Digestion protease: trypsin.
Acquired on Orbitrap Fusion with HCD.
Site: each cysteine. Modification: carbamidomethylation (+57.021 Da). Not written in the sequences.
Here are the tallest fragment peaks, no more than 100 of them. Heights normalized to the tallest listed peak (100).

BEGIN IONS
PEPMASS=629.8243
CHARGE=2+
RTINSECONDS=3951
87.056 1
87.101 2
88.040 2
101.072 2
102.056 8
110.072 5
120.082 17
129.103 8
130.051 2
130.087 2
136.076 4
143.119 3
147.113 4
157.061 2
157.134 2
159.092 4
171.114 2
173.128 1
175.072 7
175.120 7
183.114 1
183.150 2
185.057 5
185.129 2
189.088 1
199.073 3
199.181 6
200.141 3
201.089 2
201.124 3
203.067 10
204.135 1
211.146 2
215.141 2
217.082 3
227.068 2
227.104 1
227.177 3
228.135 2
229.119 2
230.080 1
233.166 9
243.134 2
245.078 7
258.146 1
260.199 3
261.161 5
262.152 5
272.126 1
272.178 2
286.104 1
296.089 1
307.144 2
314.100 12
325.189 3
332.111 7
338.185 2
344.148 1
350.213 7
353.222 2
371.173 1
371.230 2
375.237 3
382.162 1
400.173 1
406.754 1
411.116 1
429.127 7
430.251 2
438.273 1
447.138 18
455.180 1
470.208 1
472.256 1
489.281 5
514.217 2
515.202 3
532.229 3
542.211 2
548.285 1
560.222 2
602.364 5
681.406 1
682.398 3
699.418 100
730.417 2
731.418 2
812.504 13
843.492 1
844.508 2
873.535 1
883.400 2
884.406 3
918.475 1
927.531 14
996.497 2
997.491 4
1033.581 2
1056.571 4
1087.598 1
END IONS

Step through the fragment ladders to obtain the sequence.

A precursor at m/z 629.8243 with charge 2+ means a neutral mass of 1257.634 Da.

For the y series, read from the C-terminus and start from water plus a proton (19.018):
y1 175.120: +156.102 = R
y2 262.152: +87.032 = S
y3 375.237: +113.085 = L/I
y4 489.281: +114.044 = N
y5 602.364: +113.083 = L/I
y6 699.418: +97.054 = P
y7 812.504: +113.086 = L/I
y8 927.531: +115.027 = D
y9 1056.571: +129.040 = E
What is left from the last y ion to MH+: 202.07 = a gap that fits A + M, or D + S (order open)

b ladder, read from the N-terminal end, beginning with a proton (1.007):
b2 203.067: +202.060 = a gap that fits A + M, or D + S (order open)
b3 332.111: +129.044 = E
b4 447.138: +115.027 = D
b5 560.222: +113.084 = L/I
b? 884.406: +324.184 = a stretch that the mass alone does not identify
b? 997.491: +113.085 = L/I
Beyond the last b ion, up to the whole peptide (MH+, less water): 243.14 = a gap that fits D + K, or R + S (order open)

These steps get as far as <202.060>EDLPLNLSR, leaving the gaps open. L is written for L/I.

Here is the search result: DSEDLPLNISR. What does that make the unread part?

DS weighs 202.059, for the gap of 202.060.
The whole peptide comes to 1257.620 Da, against 1257.634 measured.

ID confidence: high, 85%
Other candidates: DSEDIPLNLSR, very low, 10%
Ions assigned (top candidate):
175.120 → y1 +R
262.152 → y2 +S
375.237 → y3 +I
489.281 → y4 +N
602.364 → y5 +L
699.418 → y6 +P
350.213 → y6++
812.504 → y7 +L
406.754 → y7++
927.531 → y8 +D
1056.571 → y9 +E
203.067 → b2 +DS
332.111 → b3 +E
447.138 → b4 +D
560.222 → b5 +L
884.406 → b8 +PLN
997.491 → b9 +I
472.256 → y4-NH3
681.406 → y6-H2O
682.398 → y6-NH3
185.057 → b2-H2O
314.100 → b3-H2O
429.127 → b4-H2O
542.211 → b5-H2O
88.040 → a1
175.072 → a2
532.229 → a5
173.128 → int IS-CO
183.114 → int IS-H2O
183.150 → int LP-CO
189.088 → int SE-CO
199.073 → int SE-H2O
200.141 → int LN-CO
201.124 → int IS
211.146 → int LP
217.082 → int SE
227.068 → int ED-H2O
228.135 → int LN
229.119 → int DL
245.078 → int ED
325.189 → int PLN
438.273 → int LPLN
87.056 → N immonium
102.056 → E immonium